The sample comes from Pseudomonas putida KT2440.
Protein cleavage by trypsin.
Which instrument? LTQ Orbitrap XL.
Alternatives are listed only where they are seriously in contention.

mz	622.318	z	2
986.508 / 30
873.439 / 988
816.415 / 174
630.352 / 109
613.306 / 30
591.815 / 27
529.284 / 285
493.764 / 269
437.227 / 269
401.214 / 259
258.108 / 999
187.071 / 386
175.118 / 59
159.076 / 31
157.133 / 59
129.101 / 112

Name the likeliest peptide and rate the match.
GEALGGETKPER, probability 99%

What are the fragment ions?
a2 (159.076), y1 (175.118), b2 (187.071), b3 (258.108), y3 (401.214), y8 2+ (437.227), y9 2+ (493.764), y10 2+ (529.284), precursor-H2O 2+ (613.306), y5 (630.352), y7 (816.415), y8 (873.439)

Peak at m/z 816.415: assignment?
m/z 816.415 is identified as y7, representing the last 7 residues (GETKPER), charge 1+.

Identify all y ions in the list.
y1, y3, y5, y7, y8, y9 and y10.